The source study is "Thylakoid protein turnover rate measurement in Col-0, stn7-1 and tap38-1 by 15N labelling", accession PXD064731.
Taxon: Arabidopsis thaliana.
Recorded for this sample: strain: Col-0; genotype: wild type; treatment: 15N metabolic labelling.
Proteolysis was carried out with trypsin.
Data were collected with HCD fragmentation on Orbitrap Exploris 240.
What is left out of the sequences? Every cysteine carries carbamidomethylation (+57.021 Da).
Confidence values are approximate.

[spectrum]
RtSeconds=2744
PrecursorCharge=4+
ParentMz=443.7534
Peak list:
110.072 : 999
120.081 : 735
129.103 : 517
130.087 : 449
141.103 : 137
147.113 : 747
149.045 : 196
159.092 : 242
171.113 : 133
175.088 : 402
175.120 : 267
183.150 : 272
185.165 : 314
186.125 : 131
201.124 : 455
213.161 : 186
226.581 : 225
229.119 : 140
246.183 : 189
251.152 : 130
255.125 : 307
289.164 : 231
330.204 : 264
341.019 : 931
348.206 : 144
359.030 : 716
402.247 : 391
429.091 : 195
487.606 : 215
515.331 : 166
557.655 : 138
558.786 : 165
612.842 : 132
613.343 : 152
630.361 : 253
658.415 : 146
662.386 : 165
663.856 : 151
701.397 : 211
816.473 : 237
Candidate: TPLHVASLHGWIDVVK [high, 90%]
Chemical formula: C83H130N22O21; Calculated mass: 1770.9781 Da; Mass error: +3.6 ppm; Backbone bonds with an ion: 7 of 15; Taxon: Arabidopsis thaliana; Neutral mass: 1770.984 Da; Order not shown by the fragments: P2-L3, A6-H9, G10-V14
Fragment ions: 147.113 (y1), 246.183 (y2), 816.473 (y7), 612.842 (y11(2+)), 662.386 (y12(2+)), 487.606 (y13(3+)), 557.655 (y15(3+)), 129.103 (y1-18), 130.087 (y1-17), 171.113 (a2), 348.206 (int. PLH), 110.072 (imm. H), 159.092 (imm. W), 613.343 (y11(2+) isotope)